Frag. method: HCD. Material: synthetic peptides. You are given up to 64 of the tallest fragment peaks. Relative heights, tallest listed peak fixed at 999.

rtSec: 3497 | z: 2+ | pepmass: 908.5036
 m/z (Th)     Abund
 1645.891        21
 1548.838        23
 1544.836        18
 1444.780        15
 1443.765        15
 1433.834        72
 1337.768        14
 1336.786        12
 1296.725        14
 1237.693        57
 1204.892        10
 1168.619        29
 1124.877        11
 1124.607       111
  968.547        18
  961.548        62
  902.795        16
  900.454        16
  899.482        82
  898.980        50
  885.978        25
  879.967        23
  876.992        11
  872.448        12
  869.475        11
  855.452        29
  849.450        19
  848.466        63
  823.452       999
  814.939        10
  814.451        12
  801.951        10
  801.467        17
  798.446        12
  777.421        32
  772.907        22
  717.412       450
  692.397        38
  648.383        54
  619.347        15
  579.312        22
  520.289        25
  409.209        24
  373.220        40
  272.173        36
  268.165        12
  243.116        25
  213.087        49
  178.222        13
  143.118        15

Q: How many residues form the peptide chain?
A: Residues: 16.

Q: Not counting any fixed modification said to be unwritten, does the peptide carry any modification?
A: No reportable modification.

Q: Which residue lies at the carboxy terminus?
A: Arginine, written R.

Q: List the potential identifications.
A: GLPDPVLYLAEKFTPR
Certainty: almost certain

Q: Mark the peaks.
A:
ion	m/z
a2	143.118
internal-PD	213.087
b3	268.165
y2	272.173
y3	373.220
internal-PDPV	409.209
y4	520.289
b6	579.312
y10++	619.347
y5	648.383
b7	692.397
y12++	717.412
y6	777.421
y14-H2O++	814.451
y14-NH3++	814.939
y14++	823.452
y7	848.466
b8	855.452
y8	961.548
b9	968.547
y9	1124.607
b11	1168.619
y10	1237.693
b12	1296.725
y12	1433.834
b14	1544.836
y13	1548.838
y14	1645.891

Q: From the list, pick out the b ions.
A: b3, b6, b7, b8, b9, b11, b12 and b14.

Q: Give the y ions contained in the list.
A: y2, y3, y4, y5, y6, y7, y8, y9, y10, y12, y13 and y14.

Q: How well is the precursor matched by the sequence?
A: That is an error of -0.2 ppm, since the calculated m/z is 908.5038.